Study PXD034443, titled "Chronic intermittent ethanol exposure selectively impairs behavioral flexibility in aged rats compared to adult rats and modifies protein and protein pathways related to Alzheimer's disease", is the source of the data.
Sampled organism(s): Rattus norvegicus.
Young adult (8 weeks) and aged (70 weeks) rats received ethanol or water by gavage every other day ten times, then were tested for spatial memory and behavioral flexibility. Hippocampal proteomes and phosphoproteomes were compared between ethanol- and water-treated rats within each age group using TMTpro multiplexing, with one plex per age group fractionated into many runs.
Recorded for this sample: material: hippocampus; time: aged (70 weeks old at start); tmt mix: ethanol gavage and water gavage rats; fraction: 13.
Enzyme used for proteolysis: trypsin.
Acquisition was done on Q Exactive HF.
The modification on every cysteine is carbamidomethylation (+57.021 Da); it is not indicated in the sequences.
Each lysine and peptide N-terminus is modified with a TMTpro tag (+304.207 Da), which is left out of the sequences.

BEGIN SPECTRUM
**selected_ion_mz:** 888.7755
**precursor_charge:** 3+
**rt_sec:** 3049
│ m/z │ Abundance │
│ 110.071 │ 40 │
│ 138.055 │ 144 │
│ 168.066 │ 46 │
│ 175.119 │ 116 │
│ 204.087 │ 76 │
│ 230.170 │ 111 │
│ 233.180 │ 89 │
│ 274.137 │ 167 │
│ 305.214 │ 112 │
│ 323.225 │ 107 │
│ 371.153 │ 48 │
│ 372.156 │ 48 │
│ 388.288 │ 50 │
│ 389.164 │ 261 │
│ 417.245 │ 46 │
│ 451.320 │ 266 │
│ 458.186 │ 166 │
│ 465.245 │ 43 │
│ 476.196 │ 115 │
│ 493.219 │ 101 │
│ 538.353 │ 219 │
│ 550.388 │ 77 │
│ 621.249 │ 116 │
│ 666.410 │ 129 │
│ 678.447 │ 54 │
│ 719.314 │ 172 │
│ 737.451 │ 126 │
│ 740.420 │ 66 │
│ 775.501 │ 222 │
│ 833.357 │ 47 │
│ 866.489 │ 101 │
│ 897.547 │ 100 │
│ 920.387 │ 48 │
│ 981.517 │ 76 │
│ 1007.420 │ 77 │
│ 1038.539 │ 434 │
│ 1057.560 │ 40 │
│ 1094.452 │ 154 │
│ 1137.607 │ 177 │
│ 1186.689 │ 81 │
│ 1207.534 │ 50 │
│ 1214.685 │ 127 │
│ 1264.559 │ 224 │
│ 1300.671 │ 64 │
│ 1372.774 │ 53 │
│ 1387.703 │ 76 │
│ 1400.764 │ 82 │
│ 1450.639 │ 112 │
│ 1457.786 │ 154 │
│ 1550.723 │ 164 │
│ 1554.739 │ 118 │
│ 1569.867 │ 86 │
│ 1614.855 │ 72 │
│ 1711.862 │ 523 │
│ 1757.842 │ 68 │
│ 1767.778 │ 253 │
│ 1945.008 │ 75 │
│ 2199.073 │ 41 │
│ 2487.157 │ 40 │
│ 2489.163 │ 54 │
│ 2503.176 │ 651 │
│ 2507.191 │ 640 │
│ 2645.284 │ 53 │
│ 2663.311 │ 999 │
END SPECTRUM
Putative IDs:
1) CKPGYWGLSSSNPEGCTR (0.99)
Modified residues: only the fixed ones | Formula: C102[13C]14H180N28[15N]4O35S2 | Calculated mass: 2663.3081 Da | Intensity explained: 24% | Bond coverage: 12 of 17 | Neutral mass: 2663.305 Da | Stretches of unproven order: P3-Y5, P13-E14, G15-T17
Explained peaks:
ion	m/z
y1	175.119
y4	493.219
y6	719.314
y7	833.357
y8	920.387
y9	1007.420
y10	1094.452
y11	1207.534
y12	1264.559
y13	1450.639
y16	1767.778
b1	465.245
b2	897.547
b5	1214.685
b6	1400.764
b7	1457.786
y4-NH3	476.196
a5	1186.689
a6	1372.774
intact tag	305.214